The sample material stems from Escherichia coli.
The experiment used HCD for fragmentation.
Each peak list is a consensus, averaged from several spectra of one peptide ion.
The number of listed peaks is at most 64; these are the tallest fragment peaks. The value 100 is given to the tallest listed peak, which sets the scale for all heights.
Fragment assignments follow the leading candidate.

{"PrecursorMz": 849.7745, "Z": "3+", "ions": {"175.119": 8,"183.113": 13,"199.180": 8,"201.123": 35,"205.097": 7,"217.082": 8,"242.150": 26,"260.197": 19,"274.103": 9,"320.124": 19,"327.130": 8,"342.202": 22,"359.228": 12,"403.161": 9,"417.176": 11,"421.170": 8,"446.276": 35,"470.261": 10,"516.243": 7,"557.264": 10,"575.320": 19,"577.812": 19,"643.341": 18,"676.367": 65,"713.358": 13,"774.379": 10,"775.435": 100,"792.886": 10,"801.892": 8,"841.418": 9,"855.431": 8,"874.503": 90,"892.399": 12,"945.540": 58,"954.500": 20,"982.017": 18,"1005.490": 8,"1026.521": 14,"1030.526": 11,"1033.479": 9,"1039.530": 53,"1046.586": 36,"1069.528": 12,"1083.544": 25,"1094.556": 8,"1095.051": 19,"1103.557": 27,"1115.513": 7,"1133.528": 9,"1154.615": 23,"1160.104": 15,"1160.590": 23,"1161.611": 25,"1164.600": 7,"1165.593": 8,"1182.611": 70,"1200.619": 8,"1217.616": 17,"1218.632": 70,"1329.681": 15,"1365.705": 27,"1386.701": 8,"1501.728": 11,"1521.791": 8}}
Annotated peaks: 260.197 [y2 +LK]; 446.276 [y3 +W]; 575.320 [y4 +E]; 676.367 [y5 +T]; 775.435 [y6 +V]; 874.503 [y7 +V]; 945.540 [y8 +A]; 1046.586 [y9 +T]; 1161.611 [y10 +D]; 1218.632 [y11 +G]; 1365.705 [y12 +F]; 1521.791 [y14 +GV]; 982.017 [y18(2+)]; 1039.530 [y19(2+) +N(+0.98)]; 1103.557 [y20(2+) +Q]; 1160.104 [y21(2+) +L]; 1217.616 [y22(2+) +D]; 342.202 [b3 +LDL]; 470.261 [b4 +Q]; 1026.521 [b9]; 1083.544 [b10 +G]; 1182.611 [b11 +V]; 1329.681 [b12 +F]; 1386.701 [b13 +G]; 1501.728 [b14 +D]; 801.892 [b15(2+) +T]; 1200.619 [y11-H2O]; 1030.526 [y19-H2O(2+)]; 1094.556 [y20-H2O(2+)]; 1095.051 [y20-NH3(2+)]; 1164.600 [b11-H2O]; 1165.593 [b11-NH3]; 792.886 [b15-H2O(2+)]; 201.123 [a2]; 1154.615 [a11]; 205.097 [int FG]; 217.082 [int DT]; 242.150 [int LQ]; 274.103 [int GDT]; 320.124 [int FGD]; 417.176 [int TEW]; 421.170 [int FGDT]; 516.243 [int VTEW]; 1160.590 [y21(2+) isotope]
Likeliest peptide: LDLQN(+0.98)GRIDGVFGDTAVVTEWLK (99%)
Mods: deamidation on N5; Formula: C114H179N29O37; Calculated monoisotopic mass: 2546.3017 Da; Intensity explained: 83%; Cleavages seen: 18 of 22; Taxon: Escherichia coli